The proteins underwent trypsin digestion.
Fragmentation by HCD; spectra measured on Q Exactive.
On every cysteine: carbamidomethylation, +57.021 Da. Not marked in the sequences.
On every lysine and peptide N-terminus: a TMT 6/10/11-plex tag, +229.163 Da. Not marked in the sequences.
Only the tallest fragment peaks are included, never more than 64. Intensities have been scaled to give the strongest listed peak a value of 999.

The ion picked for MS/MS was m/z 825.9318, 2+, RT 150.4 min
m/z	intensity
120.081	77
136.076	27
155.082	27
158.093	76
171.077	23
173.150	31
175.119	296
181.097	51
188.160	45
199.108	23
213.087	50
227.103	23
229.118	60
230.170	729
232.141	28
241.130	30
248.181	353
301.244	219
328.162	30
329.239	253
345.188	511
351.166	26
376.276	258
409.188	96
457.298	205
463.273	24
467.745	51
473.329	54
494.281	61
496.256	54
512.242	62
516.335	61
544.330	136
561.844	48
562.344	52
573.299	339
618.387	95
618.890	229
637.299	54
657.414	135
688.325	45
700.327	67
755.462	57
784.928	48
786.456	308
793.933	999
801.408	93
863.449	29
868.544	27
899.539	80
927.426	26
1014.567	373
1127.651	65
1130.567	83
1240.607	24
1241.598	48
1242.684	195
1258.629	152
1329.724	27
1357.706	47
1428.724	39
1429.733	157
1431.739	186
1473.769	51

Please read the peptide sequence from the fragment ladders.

Precursor record: m/z 825.9318 | charge 2+ | neutral mass 1649.849 Da.

The y series goes from the C-terminus, and its starting value is water plus a proton (19.018):
y1 175.119: +156.101 = R
y3 409.188: +234.069 = perhaps M(+15.99) + S (order unknown)
y5 637.299: +228.111 = perhaps D + L/I, or E + V, or M + P (order unknown)
From the end of the y ladder to the whole peptide (MH+): 1013.56 = unidentified residues

b series (read from the N-terminus; start 1.007, a proton):
b1 329.239: +328.232 = V with the terminal +229.16
b2 457.298: +128.059 = Q
b3 544.330: +87.032 = S
b4 657.414: +113.084 = L/I
b5 786.456: +129.042 = E
b6 899.539: +113.083 = L/I
b7 1014.567: +115.028 = D
b8 1127.651: +113.084 = L/I
b9 1242.684: +115.033 = D
Subtracting water and the last b ion from MH+: 390.16 = unidentified residues

These steps get as far as VQSLELDLD{234.069}R, leaving the gaps open. Leu and Ile weigh the same, so both are written L.

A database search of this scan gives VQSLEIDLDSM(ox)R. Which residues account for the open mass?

234.069 = SM(ox) (calculated 234.067)
Peptide mass: 1649.850 Da (calculated).

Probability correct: 99%
Annotated peaks: y1-17 = 158.093; y1 = 175.119; cleaved tag = 230.170; a1 = 301.244; b1 = 329.239; y3-64 = 345.188; y3 = 409.188; b2 = 457.298; a3 = 516.335; b3 = 544.330; y5-64 = 573.299; y5 = 637.299; b4 = 657.414; y6-64 = 688.325; b5 = 786.456; parent-64^2 = 793.933; y7-64 = 801.408; b6 = 899.539; b7 = 1014.567; b8 = 1127.651; y10-64 = 1130.567; b9 = 1242.684; y11-64 = 1258.629